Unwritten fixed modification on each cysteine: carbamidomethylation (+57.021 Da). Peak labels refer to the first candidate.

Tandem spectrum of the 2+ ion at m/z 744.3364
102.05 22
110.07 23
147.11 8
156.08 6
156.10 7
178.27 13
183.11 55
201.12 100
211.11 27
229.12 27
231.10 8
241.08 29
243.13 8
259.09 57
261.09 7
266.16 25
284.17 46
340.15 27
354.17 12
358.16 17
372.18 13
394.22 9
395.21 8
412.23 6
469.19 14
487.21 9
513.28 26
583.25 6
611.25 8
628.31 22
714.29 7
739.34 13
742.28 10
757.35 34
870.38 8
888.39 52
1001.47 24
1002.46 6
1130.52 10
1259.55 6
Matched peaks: 147.11: y1, 284.17: y2, 412.23: y3, 513.28: y4, 628.31: y5, 757.35: y6, 888.39: y7, 1001.47: y8, 1130.52: y9, 1259.55: y10, 229.12: b2, 358.16: b3, 487.21: b4, 266.16: y2-H2O, 394.22: y3-H2O, 395.21: y3-NH3, 739.34: y6-H2O, 870.38: y7-H2O, 211.11: b2-H2O, 340.15: b3-H2O, 469.19: b4-H2O, 102.05: a1, 201.12: a2, 231.10: internal EE-CO, 241.08: internal EE-H2O, 243.13: internal EL, 259.09: internal EE, 261.09: internal ME, 354.17: internal EEL-H2O, 372.18: internal EEL, 110.07: imm. H
Likeliest peptide: EVEELMEDTQHK, probability 99%
Calculated monoisotopic mass: 1486.6610 Da
Error: -1.8 ppm
Explained intensity: 86%
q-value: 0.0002
Protein: Dickkopf-related protein 3 (DKK3, Q9UBP4)
Location: 53-64
Species: Homo sapiens
Residues whose order the peaks leave open: E1-V2

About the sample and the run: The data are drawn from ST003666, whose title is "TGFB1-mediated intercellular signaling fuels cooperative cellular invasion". The sample derives from Homo sapiens. Proteins were digested with trypsin. Spectra from Thermo Orbitrap Fusion Lumos Tribrid, fragmentation method HCD.